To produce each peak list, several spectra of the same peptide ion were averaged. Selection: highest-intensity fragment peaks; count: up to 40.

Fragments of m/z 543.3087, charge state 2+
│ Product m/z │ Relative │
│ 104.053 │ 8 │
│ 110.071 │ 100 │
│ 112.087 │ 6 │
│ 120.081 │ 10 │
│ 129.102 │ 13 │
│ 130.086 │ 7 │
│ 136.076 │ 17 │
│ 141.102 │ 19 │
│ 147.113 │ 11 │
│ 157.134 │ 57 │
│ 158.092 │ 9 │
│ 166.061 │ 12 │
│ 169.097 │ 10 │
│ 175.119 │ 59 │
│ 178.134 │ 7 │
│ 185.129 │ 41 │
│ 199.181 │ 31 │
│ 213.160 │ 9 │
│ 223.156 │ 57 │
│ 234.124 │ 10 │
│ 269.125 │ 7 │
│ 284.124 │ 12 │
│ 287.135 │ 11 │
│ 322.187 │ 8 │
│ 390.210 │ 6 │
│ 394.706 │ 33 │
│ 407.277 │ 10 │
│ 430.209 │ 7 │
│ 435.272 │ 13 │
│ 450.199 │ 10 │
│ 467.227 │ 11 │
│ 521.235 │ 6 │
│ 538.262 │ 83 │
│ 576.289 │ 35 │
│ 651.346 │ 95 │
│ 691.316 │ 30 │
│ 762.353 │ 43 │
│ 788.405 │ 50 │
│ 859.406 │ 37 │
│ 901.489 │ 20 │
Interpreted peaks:
175.119 y1
467.227 y3
538.262 y4
651.346 y5
788.405 y6
394.706 y6^2
901.489 y7
185.129 b2
435.272 b4
158.092 y1-NH3
287.135 y2-NH3
450.199 y3-NH3
521.235 y4-NH3
157.134 a2
407.277 a4
322.187 int(HIA)
110.071 Imm-H
112.087 Imm-R-NH3
136.076 Imm-Y
Possible sequences:
* ALLHIAYER [secure]
Formula: C50H80N14O13; Theoretical neutral mass: 1084.6029 Da; Share of listed intensity explained: 63%; Cleavages seen: 6 of 8; From protein: Argininosuccinate synthase (argG, P0A6E4)

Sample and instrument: Species sampled: Escherichia coli. Fragmentation was done with HCD.